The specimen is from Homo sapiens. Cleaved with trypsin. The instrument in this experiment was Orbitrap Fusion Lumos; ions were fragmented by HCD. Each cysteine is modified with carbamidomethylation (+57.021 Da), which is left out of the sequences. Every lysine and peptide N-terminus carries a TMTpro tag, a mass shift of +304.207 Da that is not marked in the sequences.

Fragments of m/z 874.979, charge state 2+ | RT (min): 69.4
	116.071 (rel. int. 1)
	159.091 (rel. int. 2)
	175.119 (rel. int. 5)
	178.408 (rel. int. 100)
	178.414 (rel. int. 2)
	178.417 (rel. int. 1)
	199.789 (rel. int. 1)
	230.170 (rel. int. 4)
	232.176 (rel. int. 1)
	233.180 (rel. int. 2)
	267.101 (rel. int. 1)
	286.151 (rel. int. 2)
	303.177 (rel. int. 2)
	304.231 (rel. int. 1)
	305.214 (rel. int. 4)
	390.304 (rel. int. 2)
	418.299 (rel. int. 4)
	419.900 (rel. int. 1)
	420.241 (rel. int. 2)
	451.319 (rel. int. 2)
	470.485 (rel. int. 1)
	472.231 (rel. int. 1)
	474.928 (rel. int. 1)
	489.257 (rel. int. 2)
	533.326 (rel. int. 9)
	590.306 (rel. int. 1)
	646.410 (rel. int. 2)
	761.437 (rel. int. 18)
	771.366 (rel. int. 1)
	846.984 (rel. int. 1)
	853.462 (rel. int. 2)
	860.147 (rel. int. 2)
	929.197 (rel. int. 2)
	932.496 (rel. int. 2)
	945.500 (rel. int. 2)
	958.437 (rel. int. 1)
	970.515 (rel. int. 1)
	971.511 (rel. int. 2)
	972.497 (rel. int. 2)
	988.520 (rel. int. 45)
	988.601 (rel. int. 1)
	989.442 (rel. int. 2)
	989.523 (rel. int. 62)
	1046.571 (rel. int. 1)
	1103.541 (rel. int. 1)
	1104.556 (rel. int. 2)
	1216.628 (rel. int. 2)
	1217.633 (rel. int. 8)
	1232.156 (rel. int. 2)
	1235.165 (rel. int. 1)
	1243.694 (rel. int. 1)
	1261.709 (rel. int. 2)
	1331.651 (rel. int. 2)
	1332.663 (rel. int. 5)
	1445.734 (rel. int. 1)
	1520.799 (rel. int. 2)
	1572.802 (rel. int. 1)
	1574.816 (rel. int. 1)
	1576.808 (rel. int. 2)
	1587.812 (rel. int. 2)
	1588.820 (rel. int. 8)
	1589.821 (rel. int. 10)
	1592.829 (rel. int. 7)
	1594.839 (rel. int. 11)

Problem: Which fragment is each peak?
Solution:
159.09 imm(W)
175.12 y1
286.15 y2-17
303.18 y2
305.21 whole tag
390.30 a1
418.30 b1
472.23 y3-17
489.26 y3
533.33 b2
590.31 y4
646.41 b3
761.44 b4
970.52 y8-18
988.52 y8
1046.57 b7
1103.54 y9
1216.63 y10
1331.65 y11

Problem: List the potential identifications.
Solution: LDIDPSTITWQR (99%)